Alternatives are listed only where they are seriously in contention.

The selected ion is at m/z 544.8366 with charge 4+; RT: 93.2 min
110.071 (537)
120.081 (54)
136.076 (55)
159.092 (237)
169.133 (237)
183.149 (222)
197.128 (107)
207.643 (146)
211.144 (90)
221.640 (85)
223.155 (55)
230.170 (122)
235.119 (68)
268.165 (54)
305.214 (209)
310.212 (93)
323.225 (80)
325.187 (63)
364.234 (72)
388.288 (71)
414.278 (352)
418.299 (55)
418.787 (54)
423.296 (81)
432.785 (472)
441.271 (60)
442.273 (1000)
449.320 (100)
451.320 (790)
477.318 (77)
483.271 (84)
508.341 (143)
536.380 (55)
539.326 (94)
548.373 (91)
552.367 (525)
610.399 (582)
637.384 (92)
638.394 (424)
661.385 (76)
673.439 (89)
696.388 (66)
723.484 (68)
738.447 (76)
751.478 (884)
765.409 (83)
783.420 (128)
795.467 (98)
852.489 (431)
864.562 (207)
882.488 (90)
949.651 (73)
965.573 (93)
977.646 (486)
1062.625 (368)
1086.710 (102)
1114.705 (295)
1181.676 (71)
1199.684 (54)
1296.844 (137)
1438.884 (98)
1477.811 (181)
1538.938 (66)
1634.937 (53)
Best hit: (tmtpro)-HPVLLLHPLGGWTK(tmtpro)
How sure: confident
PTMs: a TMTpro tag on the N-terminus and a TMTpro tag on K14 | Elemental formula: C92[13C]14H168N22[15N]4O22 | Theoretical neutral mass: 2175.3178 Da | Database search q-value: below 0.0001
Ion assignments:
* 110.071 = imm H
* 159.092 = imm W
* 169.133 = int PV-CO
* 183.149 = int PL-CO
* 197.128 = int PV
* 211.144 = int PL
* 221.640 = b1 2+
* 235.119 = int HP
* 268.165 = int PLG
* 305.214 = cleaved tag
* 310.212 = int PVL
* 325.187 = int PLGG
* 364.234 = int LLH
* 414.278 = a1
* 423.296 = int PVLL
* 432.785 = b5 2+
* 442.273 = b1
* 451.320 = y1
* 477.318 = int LLLH
* 536.380 = int PVLLL
* 539.326 = b2
* 552.367 = y2
* 610.399 = a3
* 638.394 = b3
* 673.439 = int PVLLLH
* 723.484 = a4
* 738.447 = y3
* 751.478 = b4
* 795.467 = y4
* 852.489 = y5
* 864.562 = b5
* 949.651 = a6
* 965.573 = y6
* 977.646 = b6
* 1062.625 = y7
* 1086.710 = a7
* 1114.705 = b7
* 1181.676 = y8-H2O
* 1199.684 = y8
* 1438.884 = b11
* 1538.938 = y11

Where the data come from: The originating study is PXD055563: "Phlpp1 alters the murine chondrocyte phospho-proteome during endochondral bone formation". The sample material stems from Mus musculus. The sample: material: chondrocytes; extract: total protein (unenriched); fraction: 06. The protease used was trypsin. Instrument of acquisition: Orbitrap Fusion Lumos.